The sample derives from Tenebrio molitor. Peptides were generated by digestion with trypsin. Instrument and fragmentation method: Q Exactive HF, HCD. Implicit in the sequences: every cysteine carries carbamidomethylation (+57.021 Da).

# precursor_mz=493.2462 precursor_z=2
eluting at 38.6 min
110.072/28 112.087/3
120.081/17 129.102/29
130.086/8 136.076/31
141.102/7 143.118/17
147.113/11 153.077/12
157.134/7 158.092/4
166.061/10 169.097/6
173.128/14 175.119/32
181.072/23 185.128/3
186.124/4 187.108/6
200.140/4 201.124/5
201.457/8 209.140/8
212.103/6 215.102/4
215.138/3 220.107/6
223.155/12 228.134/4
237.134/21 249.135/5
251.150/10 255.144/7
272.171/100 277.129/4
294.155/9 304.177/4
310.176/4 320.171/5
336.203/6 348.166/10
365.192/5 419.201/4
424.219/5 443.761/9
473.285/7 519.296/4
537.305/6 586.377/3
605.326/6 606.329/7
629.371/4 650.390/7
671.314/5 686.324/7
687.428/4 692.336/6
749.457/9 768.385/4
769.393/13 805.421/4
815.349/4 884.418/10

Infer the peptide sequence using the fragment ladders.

Precursor m/z = 493.2462, charge = 2+, neutral mass = 984.478 Da.

y ions: C-terminus first, starting mass water plus a proton (19.018):
y1 175.119: +156.101 = R
y2 272.171: +97.052 = P
y? 692.336: +420.165 = unidentified residues
y? 805.421: +113.085 = L/I
MH+ exceeds the last y ion by 180.06, corresponding to H with the terminal +43.01

b ions, from the N-terminus, starting at a proton (1.007):
b1 181.072: +180.065 = H with the terminal +43.01
b2 294.155: +113.083 = L/I
b3 365.192: +71.037 = A

Given the precursor mass, the b ion at 365.192 and the y ion at 272.171 break bonds that are 349.13 apart: a gap consistent with W + Y

From these steps alone: [Carbamyl]-HLA<gap 349.13>PR. L is written for L/I.

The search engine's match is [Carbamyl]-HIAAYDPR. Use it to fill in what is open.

AYD weighs 349.127, for the gap of 349.13.
Total: 984.478 Da calculated, 984.478 Da from the precursor.

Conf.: good, 85%
Matched peaks: y1 = 175.119, y2 = 272.171, y6 = 692.336, y7 = 805.421, b1 = 181.072, b2 = 294.155, b3 = 365.192, y1-NH3 = 158.092, y2-NH3 = 255.144, a1 = 153.077, internal IA-CO = 157.134, internal IA = 185.128, Imm-H = 110.072, Imm-R-NH3 = 112.087, Imm-Y = 136.076